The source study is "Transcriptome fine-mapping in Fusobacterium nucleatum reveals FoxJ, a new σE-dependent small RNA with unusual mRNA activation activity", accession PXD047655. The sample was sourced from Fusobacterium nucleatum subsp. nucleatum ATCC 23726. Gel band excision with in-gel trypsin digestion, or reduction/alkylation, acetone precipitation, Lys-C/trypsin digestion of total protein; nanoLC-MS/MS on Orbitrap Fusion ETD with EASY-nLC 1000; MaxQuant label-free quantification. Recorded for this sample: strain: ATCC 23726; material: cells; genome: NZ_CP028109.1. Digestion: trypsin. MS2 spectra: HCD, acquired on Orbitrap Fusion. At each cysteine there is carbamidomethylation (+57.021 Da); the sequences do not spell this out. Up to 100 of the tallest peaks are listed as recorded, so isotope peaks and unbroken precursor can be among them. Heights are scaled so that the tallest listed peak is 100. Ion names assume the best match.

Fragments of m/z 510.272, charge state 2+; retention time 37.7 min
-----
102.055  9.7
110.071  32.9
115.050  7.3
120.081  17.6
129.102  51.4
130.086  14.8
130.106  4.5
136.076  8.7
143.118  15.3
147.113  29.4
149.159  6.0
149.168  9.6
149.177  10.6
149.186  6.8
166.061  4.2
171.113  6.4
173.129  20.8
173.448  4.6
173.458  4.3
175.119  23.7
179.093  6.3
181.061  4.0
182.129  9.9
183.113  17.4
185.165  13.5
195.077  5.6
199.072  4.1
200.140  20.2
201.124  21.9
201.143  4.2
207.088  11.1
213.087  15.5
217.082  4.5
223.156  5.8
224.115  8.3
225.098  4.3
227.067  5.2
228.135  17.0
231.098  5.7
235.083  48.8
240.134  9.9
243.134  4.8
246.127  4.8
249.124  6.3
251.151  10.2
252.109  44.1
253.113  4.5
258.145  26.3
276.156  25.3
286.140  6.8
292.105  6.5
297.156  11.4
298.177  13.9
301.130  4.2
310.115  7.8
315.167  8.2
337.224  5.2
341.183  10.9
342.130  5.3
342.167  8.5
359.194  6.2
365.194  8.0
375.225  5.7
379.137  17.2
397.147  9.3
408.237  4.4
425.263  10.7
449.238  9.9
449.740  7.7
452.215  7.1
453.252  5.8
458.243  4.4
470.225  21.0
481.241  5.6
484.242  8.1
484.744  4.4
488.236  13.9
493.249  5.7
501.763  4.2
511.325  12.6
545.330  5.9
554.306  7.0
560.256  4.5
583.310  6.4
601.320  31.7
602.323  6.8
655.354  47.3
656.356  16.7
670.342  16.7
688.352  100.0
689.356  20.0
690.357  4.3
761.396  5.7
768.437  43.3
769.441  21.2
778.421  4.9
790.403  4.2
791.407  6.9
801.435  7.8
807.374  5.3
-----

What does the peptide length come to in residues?
It has 8 residues.

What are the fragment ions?
ion	m/z
Imm-E	102.055
Imm-H	110.071
y1	175.119
a2	224.115
b2-NH3	235.083
b2	252.109
b2 13C	253.113
b3	365.194
y3-NH3	408.237
y3	425.263
y7^2	453.252
internal HLTE	481.241
precursor-NH3^2	501.763
y4	554.306
y5	655.354
y5 13C	656.356
y6	768.437
y6 13C	769.441

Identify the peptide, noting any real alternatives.
1. NHLTEHLR	confident

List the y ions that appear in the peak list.
y1, y3, y4, y5, y6 and y7.